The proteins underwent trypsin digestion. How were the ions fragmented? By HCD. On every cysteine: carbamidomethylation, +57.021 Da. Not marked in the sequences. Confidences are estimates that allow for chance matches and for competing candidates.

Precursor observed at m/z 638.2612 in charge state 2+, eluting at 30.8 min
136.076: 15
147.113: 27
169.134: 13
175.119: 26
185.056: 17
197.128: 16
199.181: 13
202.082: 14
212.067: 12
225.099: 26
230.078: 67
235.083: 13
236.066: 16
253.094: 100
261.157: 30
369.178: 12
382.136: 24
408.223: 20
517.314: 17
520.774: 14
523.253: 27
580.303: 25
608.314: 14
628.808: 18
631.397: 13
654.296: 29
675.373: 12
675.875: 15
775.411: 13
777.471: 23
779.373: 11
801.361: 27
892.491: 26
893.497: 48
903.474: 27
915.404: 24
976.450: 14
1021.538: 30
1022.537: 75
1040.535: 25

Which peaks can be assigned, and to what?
[(147.113, "y1"), (261.157, "y2"), (408.223, "y3"), (523.253, "y4"), (654.296, "y5"), (801.361, "y6"), (915.404, "y7"), (230.078, "b2"), (212.067, "b2-18"), (202.082, "a2")]

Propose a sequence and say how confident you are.
DNMNFMDFNK
Confidence: firm, 99%

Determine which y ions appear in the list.
y1, y2, y3, y4, y5, y6 and y7.

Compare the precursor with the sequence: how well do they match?
Calculated m/z: 638.2603; error: +1.5 ppm.

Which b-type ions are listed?
b2.